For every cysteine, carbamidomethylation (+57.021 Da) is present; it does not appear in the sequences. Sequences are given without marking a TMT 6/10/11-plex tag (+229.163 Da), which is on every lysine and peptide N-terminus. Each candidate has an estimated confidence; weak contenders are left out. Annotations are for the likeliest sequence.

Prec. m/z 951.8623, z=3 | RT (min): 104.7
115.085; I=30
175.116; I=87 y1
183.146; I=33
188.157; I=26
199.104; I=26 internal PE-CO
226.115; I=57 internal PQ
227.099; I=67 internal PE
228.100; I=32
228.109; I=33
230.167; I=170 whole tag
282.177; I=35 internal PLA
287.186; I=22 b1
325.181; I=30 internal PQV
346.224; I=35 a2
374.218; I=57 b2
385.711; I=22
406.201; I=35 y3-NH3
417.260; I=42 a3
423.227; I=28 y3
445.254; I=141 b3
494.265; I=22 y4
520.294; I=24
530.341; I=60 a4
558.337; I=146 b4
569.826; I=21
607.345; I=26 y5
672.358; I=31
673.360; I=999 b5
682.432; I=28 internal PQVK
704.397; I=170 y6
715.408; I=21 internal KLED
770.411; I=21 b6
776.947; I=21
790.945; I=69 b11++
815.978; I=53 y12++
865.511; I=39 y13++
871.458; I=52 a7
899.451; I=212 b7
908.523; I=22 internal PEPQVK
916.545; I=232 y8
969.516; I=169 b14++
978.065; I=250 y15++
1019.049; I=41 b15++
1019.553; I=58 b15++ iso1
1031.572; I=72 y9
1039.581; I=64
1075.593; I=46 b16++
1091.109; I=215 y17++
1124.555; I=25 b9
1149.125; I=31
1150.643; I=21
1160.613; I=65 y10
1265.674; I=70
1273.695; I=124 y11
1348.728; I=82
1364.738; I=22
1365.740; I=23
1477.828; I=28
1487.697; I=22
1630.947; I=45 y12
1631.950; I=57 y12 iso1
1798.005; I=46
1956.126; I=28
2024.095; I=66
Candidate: GSALDPEPQVKLEDVLPLAFTR (0.99)
Formula: C124[13C]8H215N29[15N]2O38; Bonds covered: 19 of 21; Protein's organism: Mus musculus; Residues the ladder does not order: P8-Q9, F20-T21

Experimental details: Taxon: Mus musculus. Sample conditions: run type: fraction series; material: striatum; mixed conditions: vehicle + L-dopa and sitagliptin + L-dopa; fraction: fraction 07. Digestion was done with trypsin. Fragmentation was carried out by HCD, with Orbitrap Exploris 240 as the instrument.